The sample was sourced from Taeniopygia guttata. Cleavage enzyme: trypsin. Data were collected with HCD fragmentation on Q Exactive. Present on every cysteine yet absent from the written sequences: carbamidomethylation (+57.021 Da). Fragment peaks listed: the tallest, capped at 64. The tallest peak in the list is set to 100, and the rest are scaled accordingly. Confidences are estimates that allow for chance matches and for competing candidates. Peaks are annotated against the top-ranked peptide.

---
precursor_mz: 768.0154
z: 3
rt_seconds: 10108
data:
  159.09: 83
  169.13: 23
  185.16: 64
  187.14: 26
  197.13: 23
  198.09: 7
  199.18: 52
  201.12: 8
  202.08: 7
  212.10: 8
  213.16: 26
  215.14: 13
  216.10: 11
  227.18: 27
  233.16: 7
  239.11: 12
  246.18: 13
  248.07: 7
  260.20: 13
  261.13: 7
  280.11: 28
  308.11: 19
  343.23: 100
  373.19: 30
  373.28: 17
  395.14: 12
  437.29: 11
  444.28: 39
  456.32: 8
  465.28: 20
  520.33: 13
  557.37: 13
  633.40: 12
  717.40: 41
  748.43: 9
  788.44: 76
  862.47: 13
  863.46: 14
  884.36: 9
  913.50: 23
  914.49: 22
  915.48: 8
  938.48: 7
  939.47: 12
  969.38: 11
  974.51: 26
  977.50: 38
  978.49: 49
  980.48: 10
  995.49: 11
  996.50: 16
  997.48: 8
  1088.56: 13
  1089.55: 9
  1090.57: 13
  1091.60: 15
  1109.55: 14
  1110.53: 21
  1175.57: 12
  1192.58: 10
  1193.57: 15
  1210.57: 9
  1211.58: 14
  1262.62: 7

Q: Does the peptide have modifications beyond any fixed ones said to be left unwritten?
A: No, nothing to report.

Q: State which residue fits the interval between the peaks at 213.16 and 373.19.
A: Gap: 160.03 | Match: cysteine (C) with carbamidomethylation | Residue mass: 160.03

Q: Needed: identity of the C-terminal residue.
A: K, that is, lysine.

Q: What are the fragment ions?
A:
mz,ion
246.18,y2 +VK
343.23,y3 +P
444.28,y4 +T
557.37,y5 +L
717.40,y6 +C
788.44,y7 +A
974.51,y8 +W
1088.56,y9 +N
1262.62,y11 +SS
213.16,b2 +LV
373.19,b3 +C
969.38,b8
185.16,a2
169.13,internal PV-CO
187.14,internal LT-CO
197.13,internal PV
202.08,internal SN
215.14,internal LT
248.07,internal SC
280.11,internal CF-CO
308.11,internal CF
395.14,internal CFS
159.09,W immonium

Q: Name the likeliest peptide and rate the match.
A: LVCFSCSDASSNWACLTPVK
Certainty: 99%

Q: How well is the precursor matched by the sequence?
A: A theoretical m/z of 768.0149 puts the error at +0.7 ppm.

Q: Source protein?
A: UPAR/Ly6 domain-containing protein (A0A674H774), residues 21 to 40.

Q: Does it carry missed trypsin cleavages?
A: Missed sites: 0.